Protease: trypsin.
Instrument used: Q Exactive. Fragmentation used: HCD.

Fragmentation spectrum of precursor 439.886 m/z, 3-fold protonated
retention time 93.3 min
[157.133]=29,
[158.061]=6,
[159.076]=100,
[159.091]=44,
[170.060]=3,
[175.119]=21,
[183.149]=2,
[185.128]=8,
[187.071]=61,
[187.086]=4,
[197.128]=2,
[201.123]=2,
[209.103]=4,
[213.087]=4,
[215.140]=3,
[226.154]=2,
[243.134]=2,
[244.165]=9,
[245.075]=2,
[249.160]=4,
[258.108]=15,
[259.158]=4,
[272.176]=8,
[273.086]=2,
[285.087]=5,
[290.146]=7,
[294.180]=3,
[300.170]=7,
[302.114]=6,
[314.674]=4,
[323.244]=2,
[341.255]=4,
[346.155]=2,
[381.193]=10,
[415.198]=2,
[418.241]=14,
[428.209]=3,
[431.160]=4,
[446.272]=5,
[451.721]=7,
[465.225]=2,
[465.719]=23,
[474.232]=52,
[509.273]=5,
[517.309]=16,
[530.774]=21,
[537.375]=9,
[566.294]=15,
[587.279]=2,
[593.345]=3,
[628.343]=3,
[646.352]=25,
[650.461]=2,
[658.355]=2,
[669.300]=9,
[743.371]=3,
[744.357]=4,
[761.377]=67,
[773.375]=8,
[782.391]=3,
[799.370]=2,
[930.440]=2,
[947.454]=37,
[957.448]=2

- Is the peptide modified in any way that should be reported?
  No, nothing to report.

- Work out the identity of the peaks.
  175.119 is y1, 290.146 is y2, 418.241 is y3, 517.309 is y4, 259.158 is y4++, 646.352 is y5, 761.377 is y6, 381.193 is y6++, 947.454 is y7, 474.232 is y7++, 530.774 is y8++, 566.294 is y9++, 187.071 is b2, 258.108 is b3, 628.343 is y5-H2O, 314.674 is y5-H2O++, 743.371 is y6-H2O, 744.357 is y6-NH3, 465.225 is y7-H2O++, 465.719 is y7-NH3++, 159.076 is a2, 157.133 is internal-AL-CO, 185.128 is internal-AL, 245.075 is internal-DE, 272.176 is internal-LW-CO, 300.170 is internal-LW, 302.114 is internal-WD, 415.198 is internal-LWD, 159.091 is immonium W

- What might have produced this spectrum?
    DAALWDEVKDR [99%]